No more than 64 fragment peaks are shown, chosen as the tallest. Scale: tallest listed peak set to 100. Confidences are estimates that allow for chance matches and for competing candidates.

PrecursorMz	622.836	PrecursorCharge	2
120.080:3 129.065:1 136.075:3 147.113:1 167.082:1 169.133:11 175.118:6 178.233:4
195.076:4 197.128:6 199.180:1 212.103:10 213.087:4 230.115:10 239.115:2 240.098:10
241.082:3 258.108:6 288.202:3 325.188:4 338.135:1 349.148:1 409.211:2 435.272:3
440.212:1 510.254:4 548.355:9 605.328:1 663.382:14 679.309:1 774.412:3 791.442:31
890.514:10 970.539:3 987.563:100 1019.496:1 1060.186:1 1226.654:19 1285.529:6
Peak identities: y1 at 175.118, y2 at 288.202, y3 at 435.272, y4 at 548.355, y5 at 663.382, y6 at 791.442, y7 at 890.514, y8 at 987.563, b2 at 258.108, y6-17 at 774.412, y8-17 at 970.539, b2-18 at 240.098, b2-17 at 241.082, b3-17 at 338.135, b6-18 at 679.309, a2 at 230.115, int. PV-28 at 169.133, int. PV at 197.128, int. PVQ at 325.188, int. PVQD at 440.212, imm. F at 120.080
Candidates, best first:
- QEPVQDLFIR (99%)
Modifications: none
Calculated monoisotopic mass: 1243.6561 Da
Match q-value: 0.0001
Order taken from the database: Q1-E2

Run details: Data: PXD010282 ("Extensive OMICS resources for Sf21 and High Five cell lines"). Organisms in this study: Spodoptera frugiperda and Trichoplusia ni. Experimental condition: strain: High Five; material: cells; extract: tryptic peptides, high pH reversed-phase prefractionated; method: MaxQuant Andromeda peak list, HCD FTMS. Proteins were digested with trypsin. The software merged each recognised isotope cluster into one peak at charge 1.